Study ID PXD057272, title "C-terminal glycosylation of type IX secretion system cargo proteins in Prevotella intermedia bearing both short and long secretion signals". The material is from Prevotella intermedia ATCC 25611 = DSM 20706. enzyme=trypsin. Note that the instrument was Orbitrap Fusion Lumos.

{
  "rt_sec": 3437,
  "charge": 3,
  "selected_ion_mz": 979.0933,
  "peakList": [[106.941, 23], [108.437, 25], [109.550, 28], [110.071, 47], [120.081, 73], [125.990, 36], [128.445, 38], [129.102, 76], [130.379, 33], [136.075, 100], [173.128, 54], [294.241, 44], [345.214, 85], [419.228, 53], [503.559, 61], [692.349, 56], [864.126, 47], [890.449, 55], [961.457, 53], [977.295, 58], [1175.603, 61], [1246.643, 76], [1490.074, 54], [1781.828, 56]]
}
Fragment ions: 345.214 [y3+ +PTK], 1175.603 [y11+], 1246.643 [y12+ +A], 692.349 [y13++ +H], 890.449 [y17++], 129.102 [y1-H2O+], 110.071 [Imm-H], 136.075 [Imm-Y]
Proposed sequence: GTYM(ox)DM(ox)MYMPDALHAAISLMEADPTK [less likely]; alternatively GTYM(ox)DMM(ox)YMPDALHAAISLMEADPTK [less likely]; alternatively GTYM(ox)DMMYM(ox)PDALHAAISLMEADPTK [less likely]; alternatively GTYMDM(ox)M(ox)YMPDALHAAISLMEADPTK [less likely]
Same sequence; the site is what is uncertain.
Observed mass: 2934.258 Da